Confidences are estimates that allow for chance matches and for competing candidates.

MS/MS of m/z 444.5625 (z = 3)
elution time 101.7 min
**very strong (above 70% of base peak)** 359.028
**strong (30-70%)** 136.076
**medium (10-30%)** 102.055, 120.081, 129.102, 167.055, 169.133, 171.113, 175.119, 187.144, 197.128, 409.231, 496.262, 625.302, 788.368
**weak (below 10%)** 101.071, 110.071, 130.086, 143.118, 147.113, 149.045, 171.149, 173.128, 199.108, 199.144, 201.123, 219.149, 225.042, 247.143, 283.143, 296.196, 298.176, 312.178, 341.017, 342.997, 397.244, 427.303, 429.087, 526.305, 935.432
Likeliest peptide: TPVVFYESPHR (0.99)
Modifications: none | Formula: C62H90N16O17 | Calculated mass: 1330.6670 Da | Precursor error: -1.0 ppm | Matched intensity: 41% | Backbone bonds with an ion: 9 of 10 | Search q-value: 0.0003 | Protein match: Ribosomal RNA small subunit methyltransferase I (rsmI, P56204) | Location: 171-181 | Protein's organism: Helicobacter pylori | Neutral mass: 1330.666 Da | Order not fixed by the main ion series: T1-P2
Assignments: [(136.08, "Imm-Y"), (120.08, "Imm-F"), (102.06, "Imm-E"), (409.23, "y3"), (496.26, "y4"), (175.12, "y1"), (625.30, "y5"), (171.11, "a2"), (788.37, "y6"), (935.43, "y7"), (110.07, "Imm-H"), (298.18, "b3"), (199.11, "b2"), (296.20, "PVV internal"), (312.18, "y2"), (397.24, "b4"), (526.31, "b5-H2O")]

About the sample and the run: Sample details: organism: Helicobacter pylori. The sample was digested using trypsin.